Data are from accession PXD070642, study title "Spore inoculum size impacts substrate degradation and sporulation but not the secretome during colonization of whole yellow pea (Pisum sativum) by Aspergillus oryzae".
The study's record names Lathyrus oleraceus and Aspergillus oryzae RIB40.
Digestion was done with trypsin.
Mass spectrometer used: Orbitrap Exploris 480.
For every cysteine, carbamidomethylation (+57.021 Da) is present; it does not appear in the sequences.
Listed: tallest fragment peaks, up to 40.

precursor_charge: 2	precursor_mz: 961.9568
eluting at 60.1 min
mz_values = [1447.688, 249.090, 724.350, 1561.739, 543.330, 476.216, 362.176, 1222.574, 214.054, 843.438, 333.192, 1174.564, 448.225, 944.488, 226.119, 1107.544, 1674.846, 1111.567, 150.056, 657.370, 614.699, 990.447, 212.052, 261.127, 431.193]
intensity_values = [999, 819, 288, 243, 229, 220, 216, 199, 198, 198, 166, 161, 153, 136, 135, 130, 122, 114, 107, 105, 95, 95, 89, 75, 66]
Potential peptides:
1. TM[+15.9949]INPQDYTGENPLWK: very likely, 90%
Formula: C85H127N21O28S; Explained intensity: 80%; Protein match: DNA, SC038 (AO090038000337, Q2U2S6); Species: Aspergillus oryzae; Observed mass: 1921.899 Da
Fragment assignments:
  1447.688 y12
  249.090 b2
  724.350 y12 2+
  1561.739 y13
  543.330 y4
  476.216 b4
  362.176 b3
  1222.574 y10
  843.438 y7
  333.192 y2
  448.225 a4
  944.488 y8
  226.119 PQ internal
  1107.544 y9
  657.370 y5
  261.127 M[+15.9949]I internal